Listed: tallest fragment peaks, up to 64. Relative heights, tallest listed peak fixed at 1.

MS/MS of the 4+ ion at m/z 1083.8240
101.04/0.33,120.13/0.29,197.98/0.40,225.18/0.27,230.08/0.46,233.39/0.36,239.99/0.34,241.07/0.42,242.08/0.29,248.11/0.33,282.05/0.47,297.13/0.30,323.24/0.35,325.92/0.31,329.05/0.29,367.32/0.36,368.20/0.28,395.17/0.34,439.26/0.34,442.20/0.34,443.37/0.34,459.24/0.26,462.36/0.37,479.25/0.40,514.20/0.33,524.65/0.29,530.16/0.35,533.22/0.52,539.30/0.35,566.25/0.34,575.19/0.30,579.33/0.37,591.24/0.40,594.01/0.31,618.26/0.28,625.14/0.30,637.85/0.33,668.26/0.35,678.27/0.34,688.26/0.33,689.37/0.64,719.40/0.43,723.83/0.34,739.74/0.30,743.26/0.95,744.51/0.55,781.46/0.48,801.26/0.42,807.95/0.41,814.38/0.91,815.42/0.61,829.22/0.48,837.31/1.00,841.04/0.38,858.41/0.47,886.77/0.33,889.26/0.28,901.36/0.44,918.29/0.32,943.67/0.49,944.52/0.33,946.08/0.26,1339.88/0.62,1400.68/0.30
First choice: QTLENNHPNPFLTNALLGNHQPNGVIQSVIQEAPLALTTK, probability 0.90
PTMs: none
Calculated monoisotopic mass: 4331.2662 Da
Bonds covered: 9 of 39
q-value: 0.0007
Measured neutral mass: 4331.267 Da
Order not fixed by the main ion series: Q1-T2, L3-H7, P8-N9, P10-Q31, P34-L35, L37-T38, T39-K40
Peak annotations:
| m/z | ion |
|---|---|
| 837.31 | b7+ |
| 743.26 | y7+ |
| 814.38 | y8+ |
| 815.42 | y8+ isotope |
| 533.22 | y5+ |
| 943.67 | y9+ |
| 230.08 | b2+ |
| 462.36 | y4+ |
| 944.52 | y9+ isotope |
| 101.04 | a1+ |
| 248.11 | y2+ |
| 524.65 | b9++ |
| 120.13 | immonium F |

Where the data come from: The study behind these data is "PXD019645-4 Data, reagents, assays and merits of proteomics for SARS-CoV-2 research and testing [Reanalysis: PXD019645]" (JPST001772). Digestion was done with trypsin. The data come from Orbitrap Fusion Lumos. Expect fragment mass errors of up to 0.5 m/z.